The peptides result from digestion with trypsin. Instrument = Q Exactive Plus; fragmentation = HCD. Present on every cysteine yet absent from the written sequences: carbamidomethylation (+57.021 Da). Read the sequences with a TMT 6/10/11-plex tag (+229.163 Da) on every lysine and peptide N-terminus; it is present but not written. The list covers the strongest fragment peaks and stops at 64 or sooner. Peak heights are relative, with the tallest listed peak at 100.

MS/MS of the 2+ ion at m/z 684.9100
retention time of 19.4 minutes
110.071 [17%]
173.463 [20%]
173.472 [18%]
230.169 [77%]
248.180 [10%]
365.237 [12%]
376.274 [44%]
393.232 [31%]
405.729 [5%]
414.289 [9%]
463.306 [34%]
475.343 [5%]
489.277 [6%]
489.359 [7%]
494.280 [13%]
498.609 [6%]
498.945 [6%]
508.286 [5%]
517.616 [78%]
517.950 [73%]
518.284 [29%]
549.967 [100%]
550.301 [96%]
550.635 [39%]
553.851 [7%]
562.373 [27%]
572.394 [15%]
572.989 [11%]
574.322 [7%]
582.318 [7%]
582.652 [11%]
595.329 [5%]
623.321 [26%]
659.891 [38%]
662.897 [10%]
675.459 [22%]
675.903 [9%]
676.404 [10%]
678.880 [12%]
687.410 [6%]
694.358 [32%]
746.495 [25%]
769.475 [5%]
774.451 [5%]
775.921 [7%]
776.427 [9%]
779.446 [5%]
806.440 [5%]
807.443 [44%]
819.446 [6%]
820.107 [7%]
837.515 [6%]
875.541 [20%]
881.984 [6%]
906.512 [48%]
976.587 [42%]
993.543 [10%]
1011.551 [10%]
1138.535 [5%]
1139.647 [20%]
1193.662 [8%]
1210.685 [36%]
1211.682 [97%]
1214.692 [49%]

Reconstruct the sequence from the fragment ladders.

Since the precursor at m/z 684.9100 has charge 2+, its neutral mass is 1367.805 Da.

The y series goes from the C-terminus, and its starting value is water plus a proton (19.018):
y1 376.274: +357.256 = K(+229.16)
y2 463.306: +87.032 = S
y3 562.373: +99.067 = V
y4 675.459: +113.086 = L/I
y5 746.495: +71.036 = A
y6 875.541: +129.046 = E
y7 976.587: +101.046 = T
Delta (MH+ - last y): 392.23 = Y with the terminal +229.16

Reading the b ions from the N-terminus, with a proton (1.007) as the start:
b1 393.232: +392.225 = Y with the terminal +229.16
b2 494.280: +101.048 = T
b3 623.321: +129.041 = E
b4 694.358: +71.037 = A
b5 807.443: +113.085 = L/I
b6 906.512: +99.069 = V
b7 993.543: +87.031 = S
Whole peptide (MH+, less water) minus the last b ion: 357.26 = K(+229.16)

The peptide YTEALVSK is the match, with a theoretical mass of 1367.807 Da. The masses do not tell L from I, so that choice is not read from the ladders.

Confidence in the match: 99%
Interpreted peaks: 230.169 -> tag ion, 365.237 -> a1, 376.274 -> y1, 393.232 -> b1, 463.306 -> y2, 494.280 -> b2, 562.373 -> y3, 595.329 -> a3, 623.321 -> b3, 675.459 -> y4, 675.903 -> precursor-H2O++, 676.404 -> precursor-H2O++ iso1, 694.358 -> b4, 746.495 -> y5, 779.446 -> a5, 807.443 -> b5, 875.541 -> y6, 906.512 -> b6, 976.587 -> y7, 993.543 -> b7